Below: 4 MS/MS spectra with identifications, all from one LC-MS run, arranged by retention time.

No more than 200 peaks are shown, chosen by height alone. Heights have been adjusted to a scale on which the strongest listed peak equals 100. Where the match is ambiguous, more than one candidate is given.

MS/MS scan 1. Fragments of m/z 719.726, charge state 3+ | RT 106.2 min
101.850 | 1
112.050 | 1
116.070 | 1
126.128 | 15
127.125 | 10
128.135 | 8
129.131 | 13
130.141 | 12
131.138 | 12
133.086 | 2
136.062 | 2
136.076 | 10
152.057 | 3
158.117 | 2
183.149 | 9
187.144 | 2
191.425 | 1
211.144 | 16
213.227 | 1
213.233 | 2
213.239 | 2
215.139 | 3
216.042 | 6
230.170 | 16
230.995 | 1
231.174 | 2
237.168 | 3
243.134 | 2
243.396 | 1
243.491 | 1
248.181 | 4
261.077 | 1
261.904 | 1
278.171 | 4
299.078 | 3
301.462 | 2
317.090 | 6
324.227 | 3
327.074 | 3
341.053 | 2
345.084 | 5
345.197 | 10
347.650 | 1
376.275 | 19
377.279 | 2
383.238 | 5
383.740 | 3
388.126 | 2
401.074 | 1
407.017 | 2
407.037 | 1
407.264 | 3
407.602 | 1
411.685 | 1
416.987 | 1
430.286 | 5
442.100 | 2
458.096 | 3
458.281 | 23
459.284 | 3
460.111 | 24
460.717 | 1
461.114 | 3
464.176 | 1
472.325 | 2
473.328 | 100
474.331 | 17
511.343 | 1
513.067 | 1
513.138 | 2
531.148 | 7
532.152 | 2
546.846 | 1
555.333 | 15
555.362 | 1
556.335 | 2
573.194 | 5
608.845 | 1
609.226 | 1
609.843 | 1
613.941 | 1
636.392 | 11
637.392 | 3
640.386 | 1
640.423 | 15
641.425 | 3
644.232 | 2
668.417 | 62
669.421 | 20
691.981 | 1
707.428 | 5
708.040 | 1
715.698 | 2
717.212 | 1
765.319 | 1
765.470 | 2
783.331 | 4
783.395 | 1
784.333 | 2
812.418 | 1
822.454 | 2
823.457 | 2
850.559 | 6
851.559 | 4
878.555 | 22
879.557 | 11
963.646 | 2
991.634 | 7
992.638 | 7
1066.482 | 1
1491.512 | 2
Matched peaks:
473.328,y2
668.417,b4
460.111,internal-TY[+79.9663]D
458.281,b2
878.555,b6
669.421,b4 isotope
376.275,y1
474.331,y2 isotope
211.144,internal-LP
230.170,whole tag
555.333,b3
640.423,a4
126.128,tag reporter
129.131,tag reporter
131.138,tag reporter
130.141,tag reporter
879.557,b6 isotope
636.392,y3
127.125,tag reporter
345.197,b1
136.076,Imm-Y
183.149,internal-LP-28
128.135,tag reporter
992.638,b7 isotope
531.148,internal-TY[+79.9663]DA
991.634,b7
850.559,a6
216.042,Imm-Y(ph)
317.090,internal-TY[+79.9663]-28
345.084,internal-TY[+79.9663]
707.428,y4
573.194,internal-ITY[+79.9663]D
430.286,a2
783.331,internal-PLITY[+79.9663]D
851.559,a6 isotope
215.139,internal-IT
641.425,a4 isotope
637.392,y3 isotope
461.114,internal-TY[+79.9663]D isotope
459.284,b2 isotope
237.168,y2(2+)
324.227,internal-LPI
327.074,internal-TY[+79.9663]-18
765.470,b5
784.333,internal-PLITY[+79.9663]D isotope
963.646,a7
556.335,b3 isotope
442.100,internal-TY[+79.9663]D-18
822.454,y5
187.144,internal-IT-28
231.174,whole tag isotope
823.457,y5 isotope
377.279,y1 isotope
532.152,internal-TY[+79.9663]DA isotope
Sequences that fit:
1. [+229.1629]-DLPIPLITY[+79.9663]DAYPK[+229.1629] (prob. 98%)
Bond coverage: 12 of 13; Source protein: N-chimaerin (CHN1, P15882); Neutral mass: 2156.156 Da

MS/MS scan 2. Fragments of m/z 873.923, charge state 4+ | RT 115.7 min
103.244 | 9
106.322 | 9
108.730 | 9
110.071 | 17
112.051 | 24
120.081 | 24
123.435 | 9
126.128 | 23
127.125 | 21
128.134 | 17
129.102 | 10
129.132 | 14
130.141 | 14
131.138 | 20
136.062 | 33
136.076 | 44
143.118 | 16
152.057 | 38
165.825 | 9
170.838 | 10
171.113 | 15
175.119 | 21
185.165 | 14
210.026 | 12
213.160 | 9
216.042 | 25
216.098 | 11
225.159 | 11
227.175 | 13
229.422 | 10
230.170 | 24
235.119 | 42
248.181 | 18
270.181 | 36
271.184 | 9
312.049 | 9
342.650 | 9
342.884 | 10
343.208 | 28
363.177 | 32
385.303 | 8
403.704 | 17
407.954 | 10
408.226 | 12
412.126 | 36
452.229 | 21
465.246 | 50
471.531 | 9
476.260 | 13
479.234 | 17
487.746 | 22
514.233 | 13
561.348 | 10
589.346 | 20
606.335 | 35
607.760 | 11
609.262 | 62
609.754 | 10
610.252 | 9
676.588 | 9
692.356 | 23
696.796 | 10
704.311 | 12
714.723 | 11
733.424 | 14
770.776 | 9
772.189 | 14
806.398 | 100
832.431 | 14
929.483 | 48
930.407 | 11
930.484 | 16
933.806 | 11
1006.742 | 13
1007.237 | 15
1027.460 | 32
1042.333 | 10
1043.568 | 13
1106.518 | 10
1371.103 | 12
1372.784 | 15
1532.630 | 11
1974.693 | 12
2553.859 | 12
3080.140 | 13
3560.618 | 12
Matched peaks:
806.398,b5
465.246,y9-98(2+)
929.483,y9-98
136.076,Imm-Y
412.126,internal-PAY[+79.9663]
606.335,y6-98
363.177,internal-PHQ
1027.460,y9
343.208,y3
216.042,Imm-Y(ph)
230.170,whole tag
120.081,Imm-F
126.128,tag reporter
692.356,b4
127.125,tag reporter
175.119,y1
589.346,internal-PHQLL
131.138,tag reporter
110.071,Imm-H
128.134,tag reporter
930.484,y9-98 isotope
129.132,tag reporter
832.431,y8-98
130.141,tag reporter
514.233,y9(2+)
476.260,internal-PHQL
704.311,y6
930.407,y8
Sequences that fit:
1. [+229.1629]-NSFNNPAY[+79.9663]YVLEGVPHQLLPPEPPS[+79.9663]PAR (prob. 85%)
Bond coverage: 7 of 27; Source protein: Phosphatidylinositol 3,4,5-trisphosphate 5-phosphatase 2 (INPPL1, O15357); Neutral mass: 3491.663 Da

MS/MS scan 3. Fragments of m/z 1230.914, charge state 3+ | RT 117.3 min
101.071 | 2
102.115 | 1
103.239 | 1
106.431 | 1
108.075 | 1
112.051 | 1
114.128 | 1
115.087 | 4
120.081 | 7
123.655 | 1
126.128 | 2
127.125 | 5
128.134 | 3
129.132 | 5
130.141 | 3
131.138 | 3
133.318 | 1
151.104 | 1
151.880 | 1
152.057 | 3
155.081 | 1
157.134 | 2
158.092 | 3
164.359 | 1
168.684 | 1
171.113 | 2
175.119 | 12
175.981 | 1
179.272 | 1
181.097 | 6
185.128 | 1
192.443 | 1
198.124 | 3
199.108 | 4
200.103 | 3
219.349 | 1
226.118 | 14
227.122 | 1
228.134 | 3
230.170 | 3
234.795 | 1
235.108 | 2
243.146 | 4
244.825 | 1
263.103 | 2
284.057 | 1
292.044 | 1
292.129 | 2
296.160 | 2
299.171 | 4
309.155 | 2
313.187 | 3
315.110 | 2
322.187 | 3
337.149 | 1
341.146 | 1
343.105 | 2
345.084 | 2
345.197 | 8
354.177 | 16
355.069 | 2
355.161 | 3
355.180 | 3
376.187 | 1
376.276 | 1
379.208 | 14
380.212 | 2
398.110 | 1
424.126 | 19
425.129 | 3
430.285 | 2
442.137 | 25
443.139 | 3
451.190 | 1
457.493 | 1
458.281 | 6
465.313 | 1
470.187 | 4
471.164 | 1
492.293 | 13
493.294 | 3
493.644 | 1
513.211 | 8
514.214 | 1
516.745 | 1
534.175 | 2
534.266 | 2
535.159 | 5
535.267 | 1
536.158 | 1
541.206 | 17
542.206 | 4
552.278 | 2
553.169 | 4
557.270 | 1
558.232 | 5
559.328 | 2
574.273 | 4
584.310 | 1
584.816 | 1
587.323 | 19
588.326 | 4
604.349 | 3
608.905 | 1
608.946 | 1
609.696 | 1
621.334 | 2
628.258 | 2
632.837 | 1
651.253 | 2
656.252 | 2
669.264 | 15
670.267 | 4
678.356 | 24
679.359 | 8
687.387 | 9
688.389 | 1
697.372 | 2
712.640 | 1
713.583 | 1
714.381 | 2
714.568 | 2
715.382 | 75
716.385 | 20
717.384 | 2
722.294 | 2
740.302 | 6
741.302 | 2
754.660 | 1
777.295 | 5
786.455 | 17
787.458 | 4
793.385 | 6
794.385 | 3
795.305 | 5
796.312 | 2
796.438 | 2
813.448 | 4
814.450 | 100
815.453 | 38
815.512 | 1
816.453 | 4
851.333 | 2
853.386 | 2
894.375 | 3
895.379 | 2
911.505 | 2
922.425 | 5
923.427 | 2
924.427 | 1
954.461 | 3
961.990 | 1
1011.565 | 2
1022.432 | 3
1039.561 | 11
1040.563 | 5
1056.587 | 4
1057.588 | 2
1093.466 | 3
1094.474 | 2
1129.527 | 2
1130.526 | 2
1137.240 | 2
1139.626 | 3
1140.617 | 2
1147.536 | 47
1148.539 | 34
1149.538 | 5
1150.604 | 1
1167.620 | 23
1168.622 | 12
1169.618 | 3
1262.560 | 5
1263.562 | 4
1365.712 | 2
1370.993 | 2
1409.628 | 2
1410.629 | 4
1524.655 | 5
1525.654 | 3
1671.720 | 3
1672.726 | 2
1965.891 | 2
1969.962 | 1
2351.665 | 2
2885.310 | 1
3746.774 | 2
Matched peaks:
814.450,b5
715.382,b4
1147.536,y10
815.453,b5 isotope
1148.539,y10 isotope
442.137,internal-PTY[+79.9663]
678.356,y6
1167.620,b8
716.385,b4 isotope
424.126,internal-PTY[+79.9663]-18
587.323,b3
786.455,a5
541.206,internal-PTY[+79.9663]V
354.177,internal-PQQ
669.264,internal-PTY[+79.9663]VQ
226.118,internal-PQ
379.208,y3
492.293,y4
1168.622,b8 isotope
175.119,y1
1039.561,b7
687.387,a4
345.197,b1
679.359,y6 isotope
120.081,Imm-F
458.281,b2
740.302,internal-PTY[+79.9663]VQA
181.097,internal-PT-18
793.385,y7
129.132,tag reporter
795.305,internal-PQQPTY[+79.9663]
1149.538,y10 2nd isotope
922.425,y8
1262.560,y11
127.125,tag reporter
1040.563,b7 isotope
1524.655,y13
1263.562,y11 isotope
299.171,internal-VQA
670.267,internal-PTY[+79.9663]VQ isotope
787.458,a5 isotope
1410.629,y12 isotope
816.453,b5 2nd isotope
542.206,internal-PTY[+79.9663]V isotope
199.108,internal-PT
588.326,b3 isotope
574.273,y10(2+)
470.187,internal-DPQE
355.180,internal-PQQ isotope
355.161,internal-PQE
230.170,whole tag
228.134,internal-QV
794.385,y7 isotope
322.187,y2
493.294,y4 isotope
131.138,tag reporter
1525.654,y13 isotope
200.103,internal-QA
1671.720,y14
130.141,tag reporter
313.187,internal-QAL
1139.626,a8
425.129,internal-PTY[+79.9663]-18 isotope
128.134,tag reporter
158.092,y1-17
198.124,internal-PQ-28
1169.618,b8 2nd isotope
443.139,internal-PTY[+79.9663] isotope
126.128,tag reporter
1409.628,y12
1672.726,y14 isotope
1129.527,y10-18
796.312,internal-PQQPTY[+79.9663] isotope
923.427,y8 isotope
263.103,internal-FD
343.105,internal-Y[+79.9663]V
1011.565,a7
741.302,internal-PTY[+79.9663]VQA isotope
911.505,b6
656.252,internal-PQEDGE
235.108,internal-FD-28
796.438,b5-18
380.212,y3 isotope
621.334,y5
345.084,internal-TY[+79.9663]
171.113,internal-LG
559.328,a3
1130.526,y10-18 isotope
697.372,b4-18
717.384,b4 2nd isotope
1365.712,b10
101.071,Imm-Q
157.134,internal-AL-28
1965.891,y17-18
315.110,internal-Y[+79.9663]V-28
552.278,internal-PQQPT
430.285,a2
471.164,internal-Y[+79.9663]VQ
376.187,internal-LFD
341.146,internal-DPQ
227.122,internal-PQ isotope
516.745,y9-18(2+)
924.427,y8 2nd isotope
337.149,internal-PQE-18
688.389,a4 isotope
185.128,internal-AL
Sequences that fit:
1. [+229.1629]-DIEQVPQQPTY[+79.9663]VQALFDFDPQEDGELGFR (prob. 98%)
Bond coverage: 22 of 28; Source protein: Growth factor receptor-bound protein 2 (GRB2, P62993); Neutral mass: 3689.720 Da

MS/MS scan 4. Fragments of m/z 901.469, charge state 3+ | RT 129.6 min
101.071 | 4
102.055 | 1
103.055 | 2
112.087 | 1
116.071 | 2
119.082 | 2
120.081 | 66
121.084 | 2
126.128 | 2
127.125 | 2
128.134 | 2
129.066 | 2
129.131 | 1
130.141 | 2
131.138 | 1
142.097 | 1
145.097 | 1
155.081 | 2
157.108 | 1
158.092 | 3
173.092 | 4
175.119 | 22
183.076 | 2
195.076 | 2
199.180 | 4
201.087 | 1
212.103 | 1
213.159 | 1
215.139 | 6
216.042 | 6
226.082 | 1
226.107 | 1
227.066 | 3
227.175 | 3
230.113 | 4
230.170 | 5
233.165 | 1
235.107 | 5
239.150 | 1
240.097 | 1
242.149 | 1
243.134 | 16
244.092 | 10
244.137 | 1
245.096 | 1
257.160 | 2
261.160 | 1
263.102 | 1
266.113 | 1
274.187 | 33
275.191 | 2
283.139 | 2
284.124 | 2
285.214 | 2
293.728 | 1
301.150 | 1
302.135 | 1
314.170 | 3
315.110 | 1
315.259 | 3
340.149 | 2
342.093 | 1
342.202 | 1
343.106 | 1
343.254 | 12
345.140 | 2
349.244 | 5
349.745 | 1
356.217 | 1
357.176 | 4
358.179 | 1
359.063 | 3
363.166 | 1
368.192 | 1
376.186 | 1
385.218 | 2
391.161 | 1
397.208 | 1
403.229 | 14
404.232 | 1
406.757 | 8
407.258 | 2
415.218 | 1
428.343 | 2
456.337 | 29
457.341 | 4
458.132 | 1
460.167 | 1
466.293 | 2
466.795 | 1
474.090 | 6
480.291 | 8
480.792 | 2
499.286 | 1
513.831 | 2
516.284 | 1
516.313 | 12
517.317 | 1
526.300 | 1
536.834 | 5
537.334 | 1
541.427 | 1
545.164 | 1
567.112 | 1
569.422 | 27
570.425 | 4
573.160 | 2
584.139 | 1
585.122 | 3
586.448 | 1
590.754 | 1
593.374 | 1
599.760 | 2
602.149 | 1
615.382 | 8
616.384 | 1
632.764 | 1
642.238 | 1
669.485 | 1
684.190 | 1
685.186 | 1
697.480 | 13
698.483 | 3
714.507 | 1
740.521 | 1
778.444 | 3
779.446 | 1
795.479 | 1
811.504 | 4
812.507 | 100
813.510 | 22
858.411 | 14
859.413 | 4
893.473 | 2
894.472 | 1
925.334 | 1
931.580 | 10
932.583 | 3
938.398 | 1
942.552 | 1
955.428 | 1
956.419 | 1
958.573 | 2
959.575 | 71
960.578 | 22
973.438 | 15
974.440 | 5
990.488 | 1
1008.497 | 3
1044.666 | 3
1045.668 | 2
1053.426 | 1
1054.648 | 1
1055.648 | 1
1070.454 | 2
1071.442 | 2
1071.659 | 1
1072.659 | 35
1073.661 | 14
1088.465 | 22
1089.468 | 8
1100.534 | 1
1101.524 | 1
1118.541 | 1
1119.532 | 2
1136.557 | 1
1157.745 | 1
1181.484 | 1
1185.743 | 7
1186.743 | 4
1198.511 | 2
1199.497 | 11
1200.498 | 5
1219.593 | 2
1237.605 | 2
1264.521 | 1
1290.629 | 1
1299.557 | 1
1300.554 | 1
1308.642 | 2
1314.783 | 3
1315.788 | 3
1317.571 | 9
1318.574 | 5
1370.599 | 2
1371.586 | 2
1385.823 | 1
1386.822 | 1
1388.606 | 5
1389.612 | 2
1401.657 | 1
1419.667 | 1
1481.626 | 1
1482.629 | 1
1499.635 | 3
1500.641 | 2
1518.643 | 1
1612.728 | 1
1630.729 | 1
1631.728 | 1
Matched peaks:
812.507,b5
959.575,b6
120.081,Imm-F
1072.659,b7
274.187,y2
456.337,b2
569.422,b3
1088.465,y8
813.510,b5 isotope
960.578,b6 isotope
175.119,y1
243.134,internal-LE
973.438,y7
403.229,y3
858.411,y6
1073.661,b7 isotope
697.480,b4
516.313,y4
343.254,b1
1199.497,y9-17
244.092,internal-QD
931.580,a6
1317.571,y10
615.382,y5
1089.468,y8 isotope
1185.743,b8
474.090,internal-DDY[+79.9663]
216.042,Imm-Y(ph)
215.139,internal-LE-28
235.107,internal-DF-28
1200.498,y9-17 isotope
1388.606,y11
230.170,whole tag
974.440,y7 isotope
1318.574,y10 isotope
570.425,b3 isotope
357.176,internal-IQD
101.071,Imm-Q
199.180,internal-II-28
173.092,internal-AT
457.341,b2 isotope
230.113,internal-TQ
1186.743,b8 isotope
859.413,y6 isotope
1314.783,b9
227.175,internal-II
1044.666,a7
158.092,y1-17
359.063,internal-DY[+79.9663]
314.170,internal-LEA
1315.788,b9 isotope
932.583,a6 isotope
698.483,b4 isotope
315.259,a1
1499.635,y12-18
428.343,a2
1198.511,y9-18
599.760,y9-18(2+)
130.141,tag reporter
257.160,y2-17
284.124,internal-EAT-18
121.084,Imm-F isotope
155.081,internal-AT-18
573.160,internal-DDY[+79.9663]V
127.125,tag reporter
385.218,y3-18
283.139,internal-ATQ-18
1070.454,y8-18
1045.668,a7 isotope
1389.612,y11 isotope
126.128,tag reporter
1071.442,y8-17
275.191,y2 isotope
1370.599,y11-18
183.076,internal-EA-18
345.140,internal-TQD
128.134,tag reporter
1371.586,y11-17
1500.641,y12-18 isotope
129.131,tag reporter
102.055,Imm-E
517.317,y4 isotope
795.479,b5-17
212.103,internal-TQ-18
1386.822,b10 isotope
404.232,y3 isotope
201.087,internal-EA
616.384,y5 isotope
145.097,internal-AT-28
955.428,y7-18
263.102,internal-DF
356.217,internal-ILE
499.286,y4-17
669.485,a4
460.167,internal-TQDD
131.138,tag reporter
1630.729,y13
112.087,Imm-R-17
541.427,a3
233.165,internal-FI-28
1300.554,y10-17
1385.823,b10
242.149,internal-IQ
315.110,internal-Y[+79.9663]V-28
1631.728,y13 isotope
602.149,internal-QDDY[+79.9663]
458.132,internal-DY[+79.9663]V
956.419,y7-17
343.106,internal-Y[+79.9663]V
342.202,internal-VLE
261.160,internal-FI
376.186,internal-DFI
213.159,internal-VL
415.218,internal-LEAT
244.137,internal-LE isotope
301.150,internal-ATQ
302.135,internal-EAT
1612.728,y13-18
1157.745,a8
1299.557,y10-18
1054.648,b7-18
245.096,internal-QD isotope
1055.648,b7-18 isotope
391.161,internal-QDF
942.552,b6-17
358.179,internal-IQD isotope
157.108,y1-18
Sequences that fit:
1. [+229.1629]-LIIQDFILEATQDDY[+79.9663]VLEVR (prob. 99%)
Bond coverage: 18 of 19; Source protein: Receptor-type tyrosine-protein phosphatase zeta (PTPRZ1, P23471); Neutral mass: 2701.385 Da

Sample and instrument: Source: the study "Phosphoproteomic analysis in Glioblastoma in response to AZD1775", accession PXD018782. Sample source (organism): Homo sapiens. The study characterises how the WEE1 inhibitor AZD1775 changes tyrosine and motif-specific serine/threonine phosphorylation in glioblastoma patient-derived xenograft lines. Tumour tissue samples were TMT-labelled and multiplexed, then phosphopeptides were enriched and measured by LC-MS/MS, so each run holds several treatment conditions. Sample details: strain: patient-derived xenograft line GBM84; material: glioblastoma xenograft tumour tissue; health: glioblastoma; method: TMT6plex labelling. The proteins had been digested by trypsin. The experiment used HCD for fragmentation.